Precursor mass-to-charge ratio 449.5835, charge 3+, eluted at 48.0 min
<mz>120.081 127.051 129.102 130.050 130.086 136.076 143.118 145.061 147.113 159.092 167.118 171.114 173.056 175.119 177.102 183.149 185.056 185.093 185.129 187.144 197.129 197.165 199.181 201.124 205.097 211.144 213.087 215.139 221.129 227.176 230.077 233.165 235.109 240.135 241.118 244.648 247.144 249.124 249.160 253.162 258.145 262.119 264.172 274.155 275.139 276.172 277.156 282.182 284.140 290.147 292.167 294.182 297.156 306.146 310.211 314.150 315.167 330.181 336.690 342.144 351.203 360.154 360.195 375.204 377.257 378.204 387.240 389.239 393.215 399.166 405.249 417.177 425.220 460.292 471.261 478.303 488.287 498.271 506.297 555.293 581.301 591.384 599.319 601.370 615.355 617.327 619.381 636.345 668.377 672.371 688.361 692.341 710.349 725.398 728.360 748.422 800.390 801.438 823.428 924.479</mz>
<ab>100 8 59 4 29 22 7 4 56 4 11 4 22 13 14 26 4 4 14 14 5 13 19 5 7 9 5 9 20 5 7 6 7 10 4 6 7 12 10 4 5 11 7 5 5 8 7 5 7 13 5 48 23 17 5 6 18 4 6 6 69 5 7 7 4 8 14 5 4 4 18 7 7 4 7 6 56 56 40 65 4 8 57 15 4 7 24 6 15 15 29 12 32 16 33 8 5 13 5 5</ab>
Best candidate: KYLTLETFGFK
Confidence: high, 99%
Competing matches: n/a
Modified residues: none
Explained intensity: 61%
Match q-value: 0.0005
Ions assigned: F immonium at 120.081; y1-H2O at 129.102; y1-NH3 at 130.086; Y immonium at 136.076; y1 at 147.113; internal FG-CO at 177.102; internal LT-CO at 187.144; internal LT-H2O at 197.129; internal FG at 205.097; internal LT at 215.139; internal TF-CO at 221.129; b4-H2O 2+ at 244.648; internal TF at 249.124; a2 at 264.172; b2-H2O at 274.155; b2-NH3 at 275.139; y2-H2O at 276.172; y2-NH3 at 277.156; b2 at 292.167; y2 at 294.182; internal TFG at 306.146; y3 at 351.203; internal YLT-H2O at 360.195; a3 at 377.257; internal YLT at 378.204; b3-H2O at 387.240; b3 at 405.249; a4 at 478.303; b4-H2O at 488.287; y4 at 498.271; b4 at 506.297; a5 at 591.384; y5 at 599.319; b5-H2O at 601.370; b5 at 619.381; y6-H2O at 710.349; y6 at 728.360; b6 at 748.422; y7-H2O at 823.428; y8-H2O at 924.479

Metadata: Proteins were proteolysed with trypsin. Spectrometer: Orbitrap Fusion Lumos.